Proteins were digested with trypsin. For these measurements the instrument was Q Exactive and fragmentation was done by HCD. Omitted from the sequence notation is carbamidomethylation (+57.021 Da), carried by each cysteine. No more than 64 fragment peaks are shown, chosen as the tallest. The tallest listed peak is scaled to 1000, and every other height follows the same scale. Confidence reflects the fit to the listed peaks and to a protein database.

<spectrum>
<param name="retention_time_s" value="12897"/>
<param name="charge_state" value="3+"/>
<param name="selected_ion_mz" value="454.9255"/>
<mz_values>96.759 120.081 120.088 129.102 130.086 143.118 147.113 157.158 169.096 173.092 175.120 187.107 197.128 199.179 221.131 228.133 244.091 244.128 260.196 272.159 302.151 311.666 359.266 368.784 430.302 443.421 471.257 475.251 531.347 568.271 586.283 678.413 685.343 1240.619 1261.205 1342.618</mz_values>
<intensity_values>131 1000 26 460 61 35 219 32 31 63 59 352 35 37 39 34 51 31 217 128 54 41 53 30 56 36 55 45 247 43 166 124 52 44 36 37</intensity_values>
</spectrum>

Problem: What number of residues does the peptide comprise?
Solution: 12 residues in total.

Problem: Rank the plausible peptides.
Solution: DVKDQVFTAVLK
How sure: 99%
Next best: none found

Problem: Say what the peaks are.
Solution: 120.081: F immonium, 129.102: y1-H2O, 130.086: y1-NH3, 147.113: y1, 173.092: TA internal, 187.107: a2, 228.133: QV internal, 244.091: DQ internal, 244.128: KD internal, 260.196: y2, 272.159: TAV internal, 359.266: y3, 430.302: y4, 471.257: VKDQ internal, 531.347: y5, 568.271: b5-H2O, 586.283: b5, 678.413: y6, 685.343: b6

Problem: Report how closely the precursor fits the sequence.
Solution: Referenced to the computed m/z of 454.9258, the error is -0.6 ppm.